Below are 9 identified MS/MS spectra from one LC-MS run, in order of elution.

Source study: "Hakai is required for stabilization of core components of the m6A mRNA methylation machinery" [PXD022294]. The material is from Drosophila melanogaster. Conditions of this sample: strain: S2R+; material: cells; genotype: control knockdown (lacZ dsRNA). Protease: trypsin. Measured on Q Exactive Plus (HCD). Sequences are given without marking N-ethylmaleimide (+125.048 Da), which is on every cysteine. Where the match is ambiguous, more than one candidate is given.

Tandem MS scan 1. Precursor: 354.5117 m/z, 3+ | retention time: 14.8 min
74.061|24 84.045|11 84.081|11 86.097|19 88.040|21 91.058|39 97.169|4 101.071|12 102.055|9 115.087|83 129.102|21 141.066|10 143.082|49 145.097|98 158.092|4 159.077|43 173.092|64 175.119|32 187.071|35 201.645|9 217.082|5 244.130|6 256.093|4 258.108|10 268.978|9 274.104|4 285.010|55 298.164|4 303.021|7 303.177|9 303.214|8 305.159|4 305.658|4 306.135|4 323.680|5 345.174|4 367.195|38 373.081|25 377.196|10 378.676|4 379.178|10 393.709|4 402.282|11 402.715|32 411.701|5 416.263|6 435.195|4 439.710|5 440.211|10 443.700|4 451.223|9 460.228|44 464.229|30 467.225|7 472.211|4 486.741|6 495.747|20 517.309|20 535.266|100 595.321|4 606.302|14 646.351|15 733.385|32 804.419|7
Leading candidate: AADASEDVKR
Probability: 0.99
Molecular formula: C42H72N14O18 | Matched intensity: 41% | Bonds covered: 9 of 9 | Protein's organism: Drosophila melanogaster | Stretches of unproven order: none
Interpreted peaks: 175.119: y1; 303.214: y2; 402.282: y3; 201.645: y3++; 517.309: y4; 646.351: y5; 323.680: y5++; 733.385: y6; 367.195: y6++; 804.419: y7; 402.715: y7++; 460.228: y8++; 495.747: y9++; 143.082: b2; 258.108: b3; 158.092: y1-NH3; 393.709: y7-H2O++; 451.223: y8-H2O++; 486.741: y9-H2O++; 115.087: a2; 256.093: DAS-H2O internal; 274.104: DAS internal; 84.045: E-H2O immonium; 84.081: K-NH3 immonium; 88.040: D immonium; 102.055: E immonium

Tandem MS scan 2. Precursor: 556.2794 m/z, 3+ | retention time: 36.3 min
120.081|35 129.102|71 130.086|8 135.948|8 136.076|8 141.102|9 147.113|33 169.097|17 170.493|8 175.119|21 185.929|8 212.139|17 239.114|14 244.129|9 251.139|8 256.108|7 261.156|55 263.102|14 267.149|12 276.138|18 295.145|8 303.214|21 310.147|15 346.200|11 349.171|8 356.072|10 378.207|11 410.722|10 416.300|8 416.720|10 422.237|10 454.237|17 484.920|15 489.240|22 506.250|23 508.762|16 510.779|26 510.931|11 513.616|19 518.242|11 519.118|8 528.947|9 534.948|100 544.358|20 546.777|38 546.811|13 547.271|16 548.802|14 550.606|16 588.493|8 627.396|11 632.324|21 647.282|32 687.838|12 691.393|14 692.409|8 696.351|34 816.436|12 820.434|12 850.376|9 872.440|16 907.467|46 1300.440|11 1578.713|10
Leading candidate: M[+15.9949]KQNELSEM[+15.9949]QIRK
Probability: 0.99
Molecular formula: C67H119N21O24S2 | Matched intensity: 50% | Bonds covered: 11 of 12 | Protein's organism: Drosophila melanogaster | Stretches of unproven order: M1-K2
Interpreted peaks: 147.113: y1; 303.214: y2; 416.300: y3; 544.358: y4; 691.393: y5; 346.200: y5++; 820.434: y6; 410.722: y6++; 907.467: y7; 454.237: y7++; 510.779: y8++; 632.324: y10++; 696.351: y11++; 276.138: b2; 518.242: b4; 647.282: b5; 129.102: y1-H2O; 130.086: y1-NH3; 627.396: y5-CH4SO; 422.237: y7-CH4SO++; 687.838: y11-NH3++; 212.139: b2-CH4SO; 534.948: prec-CH4SO+++; 550.606: prec-NH3+++

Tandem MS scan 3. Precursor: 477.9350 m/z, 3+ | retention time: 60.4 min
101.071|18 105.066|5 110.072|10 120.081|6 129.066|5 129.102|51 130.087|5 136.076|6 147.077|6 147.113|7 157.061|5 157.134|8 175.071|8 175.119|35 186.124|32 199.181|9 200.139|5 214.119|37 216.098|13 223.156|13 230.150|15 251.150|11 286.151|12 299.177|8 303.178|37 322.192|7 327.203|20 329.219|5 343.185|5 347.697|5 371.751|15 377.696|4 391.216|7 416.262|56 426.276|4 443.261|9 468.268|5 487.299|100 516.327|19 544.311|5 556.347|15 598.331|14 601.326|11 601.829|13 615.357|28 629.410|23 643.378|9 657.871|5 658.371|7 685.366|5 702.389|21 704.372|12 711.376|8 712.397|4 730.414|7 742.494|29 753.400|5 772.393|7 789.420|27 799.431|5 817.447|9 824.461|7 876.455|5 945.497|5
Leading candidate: TKVNLSSSQAIQR
Probability: 0.98
Molecular formula: C59H106N20O21 | Matched intensity: 65% | Bonds covered: 11 of 12 | Stretches of unproven order: T1-K2
Interpreted peaks: 175.119: y1; 303.178: y2; 416.262: y3; 487.299: y4; 615.357: y5; 702.389: y6; 789.420: y7; 876.455: y8; 601.829: y11++; 230.150: b2; 329.219: b3; 443.261: b4; 556.347: b5; 643.378: b6; 322.192: b6++; 730.414: b7; 817.447: b8; 945.497: b9; 286.151: y2-NH3; 598.331: y5-NH3; 685.366: y6-NH3; 343.185: y6-NH3++; 772.393: y7-NH3; 712.397: b7-H2O; 799.431: b8-H2O; 147.077: SS-CO internal; 157.061: SS-H2O internal; 175.071: SS internal; 186.124: VN-CO internal; 214.119: VN internal; 216.098: SQ internal; 327.203: VNL internal; 101.071: Q immonium

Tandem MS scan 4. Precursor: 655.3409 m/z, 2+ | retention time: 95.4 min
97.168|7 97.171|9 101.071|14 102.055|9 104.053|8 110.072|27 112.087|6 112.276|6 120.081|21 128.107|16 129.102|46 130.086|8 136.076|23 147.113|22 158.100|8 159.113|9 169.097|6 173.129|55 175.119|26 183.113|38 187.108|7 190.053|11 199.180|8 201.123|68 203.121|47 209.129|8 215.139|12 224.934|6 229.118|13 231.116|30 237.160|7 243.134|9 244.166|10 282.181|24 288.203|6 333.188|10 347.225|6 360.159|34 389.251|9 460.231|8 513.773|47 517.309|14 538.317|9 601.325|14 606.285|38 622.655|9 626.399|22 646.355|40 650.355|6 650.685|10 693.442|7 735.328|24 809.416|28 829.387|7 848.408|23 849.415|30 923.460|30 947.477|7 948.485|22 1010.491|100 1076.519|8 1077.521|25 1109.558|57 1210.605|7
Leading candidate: VTVSNYEQTLR
Probability: 0.99
Molecular formula: C56H92N16O20 | Matched intensity: 46% | Bonds covered: 10 of 10 | Stretches of unproven order: none
Interpreted peaks: 175.119: y1; 288.203: y2; 389.251: y3; 517.309: y4; 646.355: y5; 809.416: y6; 923.460: y7; 1010.491: y8; 1109.558: y9; 1210.605: y10; 201.123: b2; 183.113: b2-H2O; 282.181: b3-H2O; 173.129: a2; 159.113: VS-CO internal; 169.097: VS-H2O internal; 187.108: VS internal; 215.139: TL internal; 101.071: Q immonium; 102.055: E immonium; 112.087: R-NH3 immonium; 136.076: Y immonium
Looks chimeric with: MVEVLEGTDASR (2+, m/z 653.82): 231.116: b2; 333.188: y3; 360.159: b3; 606.285: y6; 735.328: y7; 848.408: y8; 947.477: y9; 1076.519: y10

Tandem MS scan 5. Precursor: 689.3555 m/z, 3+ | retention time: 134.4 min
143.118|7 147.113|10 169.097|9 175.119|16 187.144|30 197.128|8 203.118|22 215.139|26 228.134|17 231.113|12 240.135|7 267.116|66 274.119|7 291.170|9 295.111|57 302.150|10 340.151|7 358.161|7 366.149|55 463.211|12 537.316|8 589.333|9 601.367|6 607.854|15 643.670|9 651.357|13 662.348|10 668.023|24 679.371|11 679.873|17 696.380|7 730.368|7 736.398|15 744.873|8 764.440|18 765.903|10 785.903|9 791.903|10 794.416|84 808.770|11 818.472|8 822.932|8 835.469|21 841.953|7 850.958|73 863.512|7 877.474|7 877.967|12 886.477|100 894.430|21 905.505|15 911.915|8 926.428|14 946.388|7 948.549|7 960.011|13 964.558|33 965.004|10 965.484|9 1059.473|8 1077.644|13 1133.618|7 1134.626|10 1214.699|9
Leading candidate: M[+15.9949]FALGNSDHLTVLNAYRK
Probability: 0.99
Molecular formula: C91H144N26O27S | Matched intensity: 66% | Bonds covered: 13 of 17 | Protein's organism: Drosophila melanogaster | Stretches of unproven order: N6-D8, A15-R17
Interpreted peaks: 147.113: y1; 537.316: y4; 651.357: y5; 764.440: y6; 863.512: y7; 964.558: y8; 1077.644: y9; 1214.699: y10; 607.854: y10++; 765.903: y13++; 794.416: y14++; 850.958: y15++; 886.477: y16++; 960.011: y17++; 295.111: b2; 366.149: b3; 785.903: y14-NH3++; 841.953: y15-H2O++; 877.474: y16-H2O++; 877.967: y16-NH3++; 231.113: b2-CH4SO; 302.150: b3-CH4SO; 267.116: a2; 668.023: prec-CH4SO+++; 187.144: LT-CO internal; 197.128: LT-H2O internal; 215.139: LT internal; 228.134: LN internal
Looks chimeric with: VSAGNIVFSINQK (2+, m/z 688.88): 589.333: y5; 736.398: y6; 835.469: y7; 948.549: y8

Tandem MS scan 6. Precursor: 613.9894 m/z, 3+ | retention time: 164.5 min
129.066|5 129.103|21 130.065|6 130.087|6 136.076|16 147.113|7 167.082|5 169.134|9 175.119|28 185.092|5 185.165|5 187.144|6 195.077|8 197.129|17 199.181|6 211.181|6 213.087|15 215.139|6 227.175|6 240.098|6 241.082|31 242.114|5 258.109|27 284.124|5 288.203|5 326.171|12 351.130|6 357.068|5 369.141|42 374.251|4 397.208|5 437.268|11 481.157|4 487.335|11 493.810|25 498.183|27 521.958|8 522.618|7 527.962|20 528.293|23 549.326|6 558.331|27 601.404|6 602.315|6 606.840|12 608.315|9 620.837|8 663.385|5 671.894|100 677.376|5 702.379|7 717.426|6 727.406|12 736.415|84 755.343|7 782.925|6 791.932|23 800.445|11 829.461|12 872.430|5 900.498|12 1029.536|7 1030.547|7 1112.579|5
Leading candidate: [-17.0265]-QEQELNELRTELAKR
Probability: 0.99
Molecular formula: C77H130N24O28 | Matched intensity: 62% | Bonds covered: 10 of 14 | Protein's organism: Drosophila melanogaster | Stretches of unproven order: Q1-E2, L5-N6, T10-E11, A13-K14
Interpreted peaks: 175.119: y1; 374.251: y3; 487.335: y4; 717.426: y6; 437.268: y7++; 493.810: y8++; 558.331: y9++; 671.894: y11++; 736.415: y12++; 800.445: y13++; 241.082: b2; 369.141: b3; 498.183: b4; 549.326: y9-H2O++; 606.840: y10-NH3++; 663.385: y11-NH3++; 727.406: y12-H2O++; 791.932: y13-NH3++; 351.130: b3-H2O; 481.157: b4-NH3; 213.087: a2; 608.315: prec-NH3+++; 240.098: EQ-H2O internal; 258.109: EQ internal

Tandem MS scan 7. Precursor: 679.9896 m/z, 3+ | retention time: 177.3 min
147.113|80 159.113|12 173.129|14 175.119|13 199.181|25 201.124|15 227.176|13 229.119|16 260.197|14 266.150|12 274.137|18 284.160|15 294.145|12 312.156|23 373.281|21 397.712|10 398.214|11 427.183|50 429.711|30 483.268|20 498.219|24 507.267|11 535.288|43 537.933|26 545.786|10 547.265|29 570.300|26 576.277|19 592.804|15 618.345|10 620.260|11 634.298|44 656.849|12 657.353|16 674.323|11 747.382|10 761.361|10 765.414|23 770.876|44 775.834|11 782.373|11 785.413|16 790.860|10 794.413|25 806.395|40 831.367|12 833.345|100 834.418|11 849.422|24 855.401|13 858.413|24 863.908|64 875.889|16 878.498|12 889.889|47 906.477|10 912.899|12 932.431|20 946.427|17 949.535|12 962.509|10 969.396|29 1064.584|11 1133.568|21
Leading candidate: [-17.0265]-QSIDACKDYFRDDLIK
Probability: 0.99
Molecular formula: C90H136N22O30S | Matched intensity: 58% | Bonds covered: 10 of 15 | Stretches of unproven order: Q1-I3, Y9-D12
Interpreted peaks: 147.113: y1; 260.197: y2; 373.281: y3; 535.288: y8++; 592.804: y9++; 656.849: y10++; 770.876: y11++; 806.395: y12++; 863.908: y13++; 576.277: y13+++; 312.156: b3; 427.183: b4; 498.219: b5; 969.396: b8; 775.834: b12++; 833.345: b13++; 889.889: b14++; 946.427: b15++; 855.401: y13-NH3++; 294.145: b3-H2O; 284.160: a3; 674.323: prec-NH3+++; 173.129: SI-CO internal; 199.181: LI-CO internal; 201.124: SI internal; 227.176: LI internal; 229.119: ID internal; 657.353: y10++ isotope

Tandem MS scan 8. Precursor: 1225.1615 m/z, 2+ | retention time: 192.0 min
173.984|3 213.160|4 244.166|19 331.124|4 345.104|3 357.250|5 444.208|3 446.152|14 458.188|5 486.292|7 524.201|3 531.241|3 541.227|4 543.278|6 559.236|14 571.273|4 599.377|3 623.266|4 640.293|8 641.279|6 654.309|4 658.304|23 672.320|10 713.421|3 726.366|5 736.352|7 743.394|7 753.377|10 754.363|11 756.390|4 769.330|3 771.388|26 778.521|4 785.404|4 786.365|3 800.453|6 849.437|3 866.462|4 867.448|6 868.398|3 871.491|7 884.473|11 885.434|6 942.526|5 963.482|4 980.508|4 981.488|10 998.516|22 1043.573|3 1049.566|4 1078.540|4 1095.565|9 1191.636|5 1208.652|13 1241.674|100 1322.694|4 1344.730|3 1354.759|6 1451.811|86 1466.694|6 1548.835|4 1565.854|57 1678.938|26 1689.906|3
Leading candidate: VITNDDIINPIPTTAASNIELPK
Probability: 0.99
Molecular formula: C108H181N27O37 | Matched intensity: 83% | Bonds covered: 17 of 22 | Protein's organism: Drosophila melanogaster | Stretches of unproven order: V1-I2, T3-D5, P12-T13, P22-K23
Interpreted peaks: 244.166: y2; 357.250: y3; 486.292: y4; 599.377: y5; 713.421: y6; 800.453: y7; 871.491: y8; 942.526: y9; 1043.573: y10; 1241.674: y12; 1354.759: y13; 1451.811: y14; 1565.854: y15; 1678.938: y16; 213.160: b2; 543.278: b5; 658.304: b6; 771.388: b7; 884.473: b8; 998.516: b9; 1095.565: b10; 1208.652: b11; 1548.835: y15-NH3; 640.293: b6-H2O; 641.279: b6-NH3; 753.377: b7-H2O; 754.363: b7-NH3; 866.462: b8-H2O; 867.448: b8-NH3; 980.508: b9-H2O; 981.488: b9-NH3; 1078.540: b10-NH3; 1191.636: b11-NH3; 743.394: a7; 331.124: TND internal; 345.104: NDD internal; 444.208: ITND internal; 446.152: TNDD internal; 458.188: NDDI internal

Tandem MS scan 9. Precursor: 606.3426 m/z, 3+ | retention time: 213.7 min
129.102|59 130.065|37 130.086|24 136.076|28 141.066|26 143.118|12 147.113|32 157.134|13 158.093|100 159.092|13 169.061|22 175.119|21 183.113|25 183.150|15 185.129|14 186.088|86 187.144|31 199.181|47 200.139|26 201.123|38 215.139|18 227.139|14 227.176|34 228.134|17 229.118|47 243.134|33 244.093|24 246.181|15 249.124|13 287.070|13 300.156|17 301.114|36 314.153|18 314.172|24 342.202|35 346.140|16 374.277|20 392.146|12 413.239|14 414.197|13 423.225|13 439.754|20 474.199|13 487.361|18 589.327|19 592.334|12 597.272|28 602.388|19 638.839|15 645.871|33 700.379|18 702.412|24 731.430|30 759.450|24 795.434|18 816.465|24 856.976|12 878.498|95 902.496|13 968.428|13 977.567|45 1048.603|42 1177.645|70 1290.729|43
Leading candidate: NADIIIEAVFEDIKVK
Probability: 0.99
Molecular formula: C83H137N19O26 | Matched intensity: 68% | Bonds covered: 14 of 15 | Protein's organism: Drosophila melanogaster | Stretches of unproven order: N1-A2
Interpreted peaks: 147.113: y1; 246.181: y2; 374.277: y3; 487.361: y4; 602.388: y5; 731.430: y6; 878.498: y7; 439.754: y7++; 977.567: y8; 1048.603: y9; 1177.645: y10; 589.327: y10++; 1290.729: y11; 645.871: y11++; 702.412: y12++; 816.465: y14++; 186.088: b2; 301.114: b3; 414.197: b4; 129.102: y1-H2O; 130.086: y1-NH3; 169.061: b2-NH3; 158.093: a2; 199.181: II-CO internal; 201.123: DI-CO internal; 215.139: IE-CO internal; 227.176: II internal; 229.118: DI internal; 243.134: IE internal; 300.156: ADI internal; 314.172: IEA internal; 342.202: DII internal; 392.146: FED internal; 413.239: ADII internal